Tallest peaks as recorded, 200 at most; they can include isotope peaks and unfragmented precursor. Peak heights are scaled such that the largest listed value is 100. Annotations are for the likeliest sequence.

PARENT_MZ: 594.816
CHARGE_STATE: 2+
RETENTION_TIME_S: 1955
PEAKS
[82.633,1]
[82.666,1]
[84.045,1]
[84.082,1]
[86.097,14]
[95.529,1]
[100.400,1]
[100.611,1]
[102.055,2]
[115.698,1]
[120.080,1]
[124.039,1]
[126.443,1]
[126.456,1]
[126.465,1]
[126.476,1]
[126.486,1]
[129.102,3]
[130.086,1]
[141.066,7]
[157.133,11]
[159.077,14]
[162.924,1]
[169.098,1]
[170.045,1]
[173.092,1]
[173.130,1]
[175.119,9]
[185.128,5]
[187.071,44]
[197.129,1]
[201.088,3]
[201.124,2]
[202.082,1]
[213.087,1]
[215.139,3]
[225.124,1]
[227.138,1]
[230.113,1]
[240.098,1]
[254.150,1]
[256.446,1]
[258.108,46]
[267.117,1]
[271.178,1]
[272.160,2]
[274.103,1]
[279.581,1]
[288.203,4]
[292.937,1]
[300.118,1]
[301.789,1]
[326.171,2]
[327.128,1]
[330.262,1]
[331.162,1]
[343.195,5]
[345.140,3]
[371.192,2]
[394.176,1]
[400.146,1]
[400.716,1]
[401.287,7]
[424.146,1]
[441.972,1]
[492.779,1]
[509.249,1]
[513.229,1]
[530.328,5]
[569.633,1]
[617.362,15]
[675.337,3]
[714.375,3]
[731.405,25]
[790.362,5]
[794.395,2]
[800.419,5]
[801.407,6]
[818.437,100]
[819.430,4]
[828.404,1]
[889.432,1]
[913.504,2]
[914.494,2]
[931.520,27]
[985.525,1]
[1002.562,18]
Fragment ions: 175.119 (y1+), 288.203 (y2+), 401.287 (y3+), 530.328 (y4+), 617.362 (y5+), 731.405 (y6+), 818.437 (y7+), 931.520 (y8+), 1002.562 (y9+), 187.071 (b2+), 258.108 (b3+), 371.192 (b4+), 271.178 (y2-NH3+), 714.375 (y6-NH3+), 800.419 (y7-H2O+), 801.407 (y7-NH3+), 400.716 (y7-H2O++), 913.504 (y8-H2O+), 914.494 (y8-NH3+), 985.525 (y9-NH3+), 492.779 (y9-H2O++), 240.098 (b3-H2O+), 159.077 (a2+), 230.113 (a3+), 343.195 (a4+), 157.133 (AL-CO internal), 173.092 (EA-CO internal), 173.130 (LS-CO internal), 185.128 (AL internal), 201.088 (EA internal), 201.124 (LS internal), 202.082 (SN internal), 254.150 (ALS-H2O internal), 272.160 (ALS internal), 84.045 (imm E-H2O), 86.097 (imm L/I), 102.055 (imm E)
First choice: GEALSNSELIR [firm]
Mods: none; Molecular formula: C49H85N15O19; Calculated mass: 1187.6146 Da; Cleavages seen: 9 of 10; Source protein: Ubiquitin carboxyl-terminal hydrolase (SMACR_02561, A0A8S8ZF61); Organism: Sordaria macrospora; Precursor neutral mass: 1187.617 Da; Order taken from the database: G1-E2

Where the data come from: Sample: Sordaria macrospora. Conditions of this sample: strain: R19027 (wild type); genotype: wild type; genome: PRJNA391581; material: mycelium; time: 7 days; medium: BMM liquid medium; method: trypsin digestion, pH 8. Cleaved with trypsin.